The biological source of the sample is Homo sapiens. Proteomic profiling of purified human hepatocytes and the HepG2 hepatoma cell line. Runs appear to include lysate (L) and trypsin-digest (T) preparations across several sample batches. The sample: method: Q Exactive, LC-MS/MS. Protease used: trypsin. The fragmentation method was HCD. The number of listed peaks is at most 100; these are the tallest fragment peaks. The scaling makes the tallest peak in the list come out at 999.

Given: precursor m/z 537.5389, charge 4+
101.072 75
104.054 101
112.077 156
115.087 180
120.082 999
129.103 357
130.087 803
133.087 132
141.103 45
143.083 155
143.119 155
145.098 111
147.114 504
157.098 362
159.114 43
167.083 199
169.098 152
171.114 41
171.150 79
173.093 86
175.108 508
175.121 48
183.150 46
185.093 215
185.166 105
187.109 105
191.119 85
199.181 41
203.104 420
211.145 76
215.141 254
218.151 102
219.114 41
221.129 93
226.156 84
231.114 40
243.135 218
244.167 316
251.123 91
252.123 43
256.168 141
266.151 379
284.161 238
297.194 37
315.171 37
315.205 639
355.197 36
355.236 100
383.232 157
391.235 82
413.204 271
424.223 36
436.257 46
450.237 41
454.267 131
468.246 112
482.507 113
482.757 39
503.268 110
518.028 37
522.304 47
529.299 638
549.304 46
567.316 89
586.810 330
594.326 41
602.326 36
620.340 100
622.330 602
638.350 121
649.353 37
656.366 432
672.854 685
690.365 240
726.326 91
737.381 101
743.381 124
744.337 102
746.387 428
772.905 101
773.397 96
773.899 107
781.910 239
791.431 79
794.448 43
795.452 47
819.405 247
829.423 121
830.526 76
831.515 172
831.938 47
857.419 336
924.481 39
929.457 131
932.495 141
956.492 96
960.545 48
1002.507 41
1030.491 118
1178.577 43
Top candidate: TTPSVVAFTADGERLVGMPAK, probability 0.99
Precursor mass error: +8.0 ppm
Matched intensity: 65%
Cleavages seen: 13 of 20
From protein: Stress-70 protein, mitochondrial (HSPA9, P38646)
Location: 86-106
Protein's organism: Homo sapiens
Precursor neutral mass: 2146.126 Da
Residues the ladder does not order: S4-V6, G12-L15, G17-M18
Peak labels:
120.082,Imm-F
130.087,y1-NH3
672.854,y13(2+)
315.205,y3
529.299,y10(2+)
622.330,y12(2+)
175.108,a2
147.114,y1
656.366,b7
746.387,y14(2+)
203.104,b2
266.151,internal PSV-H2O
157.098,internal VG
129.103,y1-H2O
586.810,y11(2+)
781.910,y15(2+)
284.161,internal PSV
185.093,b2-H2O
383.232,internal PSVV
143.119,internal VA-CO
169.098,internal PA
454.267,internal PSVVA
638.350,b7-H2O
468.246,b5-H2O
145.098,internal TA-CO
503.268,y5
773.899,b15(2+) isotope
187.109,internal SV
218.151,y2
737.381,y14-H2O(2+)
104.054,Imm-M
772.905,y15-H2O(2+)
773.397,b15(2+)
956.492,b19-H2O(2+)
567.316,b6-H2O
173.093,internal TA
191.119,internal AF-CO
141.103,internal PA-CO
159.114,internal SV-CO
219.114,internal AF
171.114,internal VA
924.481,y18(2+)
297.194,y3-H2O